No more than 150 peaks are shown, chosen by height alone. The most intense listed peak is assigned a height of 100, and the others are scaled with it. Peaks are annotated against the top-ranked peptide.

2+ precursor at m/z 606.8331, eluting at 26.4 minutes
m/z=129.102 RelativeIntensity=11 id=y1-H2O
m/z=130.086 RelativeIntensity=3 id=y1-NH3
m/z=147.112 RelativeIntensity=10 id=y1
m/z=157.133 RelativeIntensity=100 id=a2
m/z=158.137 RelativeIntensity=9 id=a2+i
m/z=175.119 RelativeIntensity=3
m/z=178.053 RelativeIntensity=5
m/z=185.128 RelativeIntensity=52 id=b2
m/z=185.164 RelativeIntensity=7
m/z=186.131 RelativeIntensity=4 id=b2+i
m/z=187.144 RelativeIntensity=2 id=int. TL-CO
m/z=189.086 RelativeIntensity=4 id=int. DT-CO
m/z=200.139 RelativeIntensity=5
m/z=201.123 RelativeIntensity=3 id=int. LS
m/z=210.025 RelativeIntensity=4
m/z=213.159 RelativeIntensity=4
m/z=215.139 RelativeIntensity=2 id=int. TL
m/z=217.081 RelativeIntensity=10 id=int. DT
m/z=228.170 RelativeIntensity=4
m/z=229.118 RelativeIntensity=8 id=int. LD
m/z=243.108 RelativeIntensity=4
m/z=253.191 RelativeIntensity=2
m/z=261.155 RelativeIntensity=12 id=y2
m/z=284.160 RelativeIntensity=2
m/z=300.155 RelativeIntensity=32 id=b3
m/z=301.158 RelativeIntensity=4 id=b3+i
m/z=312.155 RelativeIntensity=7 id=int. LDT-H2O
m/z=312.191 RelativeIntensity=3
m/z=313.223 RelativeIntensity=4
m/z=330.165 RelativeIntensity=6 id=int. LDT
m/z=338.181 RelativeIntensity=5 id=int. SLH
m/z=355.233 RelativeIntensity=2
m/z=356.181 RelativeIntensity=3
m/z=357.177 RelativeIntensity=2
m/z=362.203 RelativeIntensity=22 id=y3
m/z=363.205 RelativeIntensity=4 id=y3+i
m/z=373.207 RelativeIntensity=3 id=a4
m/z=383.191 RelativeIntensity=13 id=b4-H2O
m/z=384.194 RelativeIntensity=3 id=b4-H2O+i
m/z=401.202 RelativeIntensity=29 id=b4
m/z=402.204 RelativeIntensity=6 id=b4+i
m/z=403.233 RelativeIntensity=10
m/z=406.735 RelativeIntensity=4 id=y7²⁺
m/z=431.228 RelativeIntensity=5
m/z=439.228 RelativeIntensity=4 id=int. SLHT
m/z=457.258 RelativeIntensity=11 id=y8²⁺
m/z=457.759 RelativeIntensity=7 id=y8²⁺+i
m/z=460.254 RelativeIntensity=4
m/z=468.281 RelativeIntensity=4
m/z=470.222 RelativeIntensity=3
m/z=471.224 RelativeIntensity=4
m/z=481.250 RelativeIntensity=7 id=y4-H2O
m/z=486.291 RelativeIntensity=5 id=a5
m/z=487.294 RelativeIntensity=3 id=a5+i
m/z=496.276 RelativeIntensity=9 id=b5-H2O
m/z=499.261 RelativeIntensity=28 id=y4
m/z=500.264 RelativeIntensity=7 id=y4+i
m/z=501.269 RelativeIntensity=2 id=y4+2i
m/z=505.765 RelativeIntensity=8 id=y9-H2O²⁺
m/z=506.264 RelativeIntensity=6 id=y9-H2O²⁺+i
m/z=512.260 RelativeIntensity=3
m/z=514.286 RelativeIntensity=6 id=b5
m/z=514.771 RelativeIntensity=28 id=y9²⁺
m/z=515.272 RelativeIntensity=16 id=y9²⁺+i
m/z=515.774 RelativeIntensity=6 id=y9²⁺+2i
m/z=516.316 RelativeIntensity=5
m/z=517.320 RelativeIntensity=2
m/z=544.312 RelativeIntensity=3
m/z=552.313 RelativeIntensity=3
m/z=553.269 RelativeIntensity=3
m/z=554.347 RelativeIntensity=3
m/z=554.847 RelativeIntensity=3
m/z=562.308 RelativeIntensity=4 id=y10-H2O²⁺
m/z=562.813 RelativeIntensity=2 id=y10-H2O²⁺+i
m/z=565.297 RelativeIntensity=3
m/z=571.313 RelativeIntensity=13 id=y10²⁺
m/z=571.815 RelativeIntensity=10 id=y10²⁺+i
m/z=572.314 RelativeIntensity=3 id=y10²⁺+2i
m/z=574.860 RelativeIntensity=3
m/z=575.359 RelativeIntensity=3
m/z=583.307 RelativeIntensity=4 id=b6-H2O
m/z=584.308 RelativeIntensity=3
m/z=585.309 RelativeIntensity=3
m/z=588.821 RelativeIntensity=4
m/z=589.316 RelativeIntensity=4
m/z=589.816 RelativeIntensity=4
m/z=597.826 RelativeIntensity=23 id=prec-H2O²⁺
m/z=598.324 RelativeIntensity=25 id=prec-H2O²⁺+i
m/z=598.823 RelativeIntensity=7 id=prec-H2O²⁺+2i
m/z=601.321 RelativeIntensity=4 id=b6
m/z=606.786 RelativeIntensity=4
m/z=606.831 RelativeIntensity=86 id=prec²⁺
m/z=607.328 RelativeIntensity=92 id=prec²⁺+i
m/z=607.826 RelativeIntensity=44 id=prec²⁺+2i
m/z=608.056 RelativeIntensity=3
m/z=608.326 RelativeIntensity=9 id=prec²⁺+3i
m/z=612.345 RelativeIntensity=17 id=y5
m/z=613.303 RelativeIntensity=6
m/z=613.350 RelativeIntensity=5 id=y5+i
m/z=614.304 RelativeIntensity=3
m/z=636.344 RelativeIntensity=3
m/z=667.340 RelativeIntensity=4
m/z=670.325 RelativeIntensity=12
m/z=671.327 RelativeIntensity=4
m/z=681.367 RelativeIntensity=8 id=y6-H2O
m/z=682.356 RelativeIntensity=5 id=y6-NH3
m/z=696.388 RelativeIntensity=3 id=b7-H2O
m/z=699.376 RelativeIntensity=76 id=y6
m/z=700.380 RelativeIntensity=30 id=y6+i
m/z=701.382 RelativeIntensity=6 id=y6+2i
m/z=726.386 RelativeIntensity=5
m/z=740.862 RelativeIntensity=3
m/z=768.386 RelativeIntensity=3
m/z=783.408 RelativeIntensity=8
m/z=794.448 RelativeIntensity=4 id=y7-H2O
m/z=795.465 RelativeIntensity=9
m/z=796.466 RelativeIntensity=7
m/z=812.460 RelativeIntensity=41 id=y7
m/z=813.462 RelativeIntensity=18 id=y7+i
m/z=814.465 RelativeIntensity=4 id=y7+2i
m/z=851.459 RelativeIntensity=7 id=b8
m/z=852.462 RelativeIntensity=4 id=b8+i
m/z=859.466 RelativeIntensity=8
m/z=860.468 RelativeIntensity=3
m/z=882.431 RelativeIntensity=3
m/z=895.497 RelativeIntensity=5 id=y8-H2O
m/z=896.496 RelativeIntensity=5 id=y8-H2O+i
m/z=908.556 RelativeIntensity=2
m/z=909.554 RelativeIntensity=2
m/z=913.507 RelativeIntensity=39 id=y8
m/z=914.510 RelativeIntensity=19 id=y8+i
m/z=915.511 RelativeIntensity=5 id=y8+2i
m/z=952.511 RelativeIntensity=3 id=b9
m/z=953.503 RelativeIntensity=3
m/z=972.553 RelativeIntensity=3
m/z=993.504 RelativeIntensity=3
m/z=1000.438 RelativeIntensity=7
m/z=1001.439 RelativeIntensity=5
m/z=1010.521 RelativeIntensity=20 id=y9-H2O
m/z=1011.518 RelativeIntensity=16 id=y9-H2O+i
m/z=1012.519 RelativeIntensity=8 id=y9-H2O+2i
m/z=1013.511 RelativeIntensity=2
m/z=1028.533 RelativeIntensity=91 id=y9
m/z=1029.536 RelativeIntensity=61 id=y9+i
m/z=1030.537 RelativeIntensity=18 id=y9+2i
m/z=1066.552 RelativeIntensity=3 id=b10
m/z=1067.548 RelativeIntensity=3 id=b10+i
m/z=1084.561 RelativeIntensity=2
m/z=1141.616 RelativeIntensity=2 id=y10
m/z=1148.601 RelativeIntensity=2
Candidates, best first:
  ALDTLSLHTNK, 99%
Error: +0.5 ppm
Matched intensity: 85%
Order taken from the database: none

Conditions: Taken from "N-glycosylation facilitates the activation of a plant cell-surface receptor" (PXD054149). Sampled organism(s): Arabidopsis thaliana. Experimental condition: material: seedlings, MIK2-HA gel band; genotype: 35S::MIK2-HA overexpression; time: 2 weeks; medium: 1/2 MS plates; extract: anti-HA immunoprecipitation, in-gel trypsin digest. Protein digestion was performed with trypsin. Instrument: Orbitrap Fusion Lumos, HCD.